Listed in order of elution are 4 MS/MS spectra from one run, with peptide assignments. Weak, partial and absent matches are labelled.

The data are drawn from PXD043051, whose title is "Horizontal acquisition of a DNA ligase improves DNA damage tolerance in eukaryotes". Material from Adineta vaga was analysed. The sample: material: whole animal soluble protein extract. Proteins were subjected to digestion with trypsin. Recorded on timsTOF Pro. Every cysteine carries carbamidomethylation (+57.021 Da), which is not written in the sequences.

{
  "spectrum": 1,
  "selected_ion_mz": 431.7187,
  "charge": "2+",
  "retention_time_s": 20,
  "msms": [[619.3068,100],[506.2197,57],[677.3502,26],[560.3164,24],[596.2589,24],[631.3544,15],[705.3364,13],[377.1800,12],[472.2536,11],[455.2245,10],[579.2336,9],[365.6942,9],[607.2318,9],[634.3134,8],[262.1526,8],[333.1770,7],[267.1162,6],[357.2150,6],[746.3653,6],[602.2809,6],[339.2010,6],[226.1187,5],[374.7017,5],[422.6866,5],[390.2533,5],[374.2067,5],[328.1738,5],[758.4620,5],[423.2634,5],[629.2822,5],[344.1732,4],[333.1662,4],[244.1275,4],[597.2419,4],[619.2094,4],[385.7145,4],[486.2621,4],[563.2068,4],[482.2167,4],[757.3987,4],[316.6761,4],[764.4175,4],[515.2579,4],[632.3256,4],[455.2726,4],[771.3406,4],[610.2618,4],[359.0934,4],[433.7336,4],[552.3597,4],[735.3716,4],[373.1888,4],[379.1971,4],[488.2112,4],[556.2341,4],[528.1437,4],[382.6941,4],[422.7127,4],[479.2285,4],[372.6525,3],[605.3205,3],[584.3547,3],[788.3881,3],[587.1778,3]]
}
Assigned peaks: 226.1187 [b2-H2O], 244.1275 [b2], 262.1526 [y2], 339.2010 [b3-H2O], 357.2150 [b3], 365.6942 [y6-NH3++], 374.2067 [y6++], 377.1800 [y3], 422.7127 [prec-H2O++], 486.2621 [b4], 488.2112 [y4-H2O], 506.2197 [y4], 602.2809 [y5-NH3], 619.3068 [y5]
Peptide call: DKLEDSR
Match confidence: 0.80

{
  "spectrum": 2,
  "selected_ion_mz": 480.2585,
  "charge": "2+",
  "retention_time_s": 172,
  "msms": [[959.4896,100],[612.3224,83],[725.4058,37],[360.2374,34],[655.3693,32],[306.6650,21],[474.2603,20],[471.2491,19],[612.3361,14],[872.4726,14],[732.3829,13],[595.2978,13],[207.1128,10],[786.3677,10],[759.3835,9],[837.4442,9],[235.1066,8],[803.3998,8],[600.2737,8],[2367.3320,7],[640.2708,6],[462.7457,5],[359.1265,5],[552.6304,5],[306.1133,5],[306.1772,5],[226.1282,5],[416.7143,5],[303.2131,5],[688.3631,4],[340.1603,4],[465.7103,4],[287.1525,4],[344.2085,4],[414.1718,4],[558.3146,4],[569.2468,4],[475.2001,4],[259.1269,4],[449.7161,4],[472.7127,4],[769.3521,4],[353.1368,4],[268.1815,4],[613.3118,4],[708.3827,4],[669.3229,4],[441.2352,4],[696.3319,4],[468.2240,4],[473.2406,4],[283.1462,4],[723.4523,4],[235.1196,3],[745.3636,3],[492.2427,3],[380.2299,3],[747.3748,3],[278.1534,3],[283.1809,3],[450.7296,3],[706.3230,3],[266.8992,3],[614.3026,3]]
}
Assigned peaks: 207.1128 [a2], 235.1066 [b2], 303.2131 [y2], 306.6650 [y5++], 360.2374 [y3], 471.2491 [prec-H2O++], 595.2978 [y5-NH3], 600.2737 [b5], 612.3224 [y5], 708.3827 [y6-NH3], 725.4058 [y6], 872.4726 [y7]
Peptide call: SFLHDGKR
Match confidence: 0.80

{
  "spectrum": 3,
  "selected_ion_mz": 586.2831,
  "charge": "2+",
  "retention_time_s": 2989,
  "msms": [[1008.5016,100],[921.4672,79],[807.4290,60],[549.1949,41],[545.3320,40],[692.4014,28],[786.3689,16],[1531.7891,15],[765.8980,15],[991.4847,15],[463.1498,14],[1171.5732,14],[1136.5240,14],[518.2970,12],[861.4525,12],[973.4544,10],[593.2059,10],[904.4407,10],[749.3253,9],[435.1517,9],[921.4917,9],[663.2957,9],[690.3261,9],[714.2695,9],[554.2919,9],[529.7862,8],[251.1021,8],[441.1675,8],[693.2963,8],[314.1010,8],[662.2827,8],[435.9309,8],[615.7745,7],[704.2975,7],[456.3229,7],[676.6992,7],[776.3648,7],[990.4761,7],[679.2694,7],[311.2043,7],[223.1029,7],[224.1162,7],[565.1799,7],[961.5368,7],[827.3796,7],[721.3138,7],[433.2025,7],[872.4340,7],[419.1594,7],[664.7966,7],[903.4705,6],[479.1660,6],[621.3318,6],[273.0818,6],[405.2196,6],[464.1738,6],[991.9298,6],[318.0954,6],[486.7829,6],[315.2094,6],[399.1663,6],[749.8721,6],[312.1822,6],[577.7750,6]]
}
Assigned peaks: 251.1021 [b2], 435.1517 [int. DFGD], 463.1498 [b4-NH3], 545.3320 [y5], 577.7750 [prec-NH3++], 692.4014 [y6], 807.4290 [y7], 903.4705 [y8-H2O], 904.4407 [y8-NH3], 921.4672 [y8], 991.4847 [y9-NH3], 1008.5016 [y9], 1171.5732 [prec]
Peptide call: YSNDFGDIIK
Match confidence: 0.90
Modified residues: none | Calculated monoisotopic mass: 1170.5557 Da | Precursor mass error: -3.5 ppm

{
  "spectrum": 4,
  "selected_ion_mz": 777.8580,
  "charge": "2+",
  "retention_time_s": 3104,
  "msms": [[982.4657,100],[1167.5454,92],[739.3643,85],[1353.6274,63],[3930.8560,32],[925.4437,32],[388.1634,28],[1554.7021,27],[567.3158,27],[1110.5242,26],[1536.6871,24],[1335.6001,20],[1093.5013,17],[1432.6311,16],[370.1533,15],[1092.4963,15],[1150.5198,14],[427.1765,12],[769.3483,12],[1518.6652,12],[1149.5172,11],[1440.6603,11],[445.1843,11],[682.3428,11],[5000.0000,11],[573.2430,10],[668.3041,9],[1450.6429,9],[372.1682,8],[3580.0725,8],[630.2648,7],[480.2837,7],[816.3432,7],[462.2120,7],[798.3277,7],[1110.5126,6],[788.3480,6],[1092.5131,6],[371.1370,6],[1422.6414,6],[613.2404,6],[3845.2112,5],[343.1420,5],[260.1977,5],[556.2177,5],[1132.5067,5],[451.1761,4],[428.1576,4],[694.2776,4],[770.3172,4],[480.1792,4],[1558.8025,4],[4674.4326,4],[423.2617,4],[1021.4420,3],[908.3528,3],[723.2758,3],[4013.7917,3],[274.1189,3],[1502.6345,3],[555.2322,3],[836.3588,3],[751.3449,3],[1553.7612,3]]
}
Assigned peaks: 260.1977 [y2], 370.1533 [b3-H2O], 371.1370 [b3-NH3], 388.1634 [b3], 423.2617 [y3], 480.2837 [y4], 769.3483 [prec-NH3++], 1150.5198 [y11-NH3], 1167.5454 [y11], 1353.6274 [y12], 1422.6414 [y13-H2O], 1440.6603 [y13], 1554.7021 [prec]
Peptide call: NSWDVGCGAQGYIK
Match confidence: 0.90
Modified residues: only the fixed ones | Calculated monoisotopic mass: 1553.6933 Da | Precursor mass error: +5.3 ppm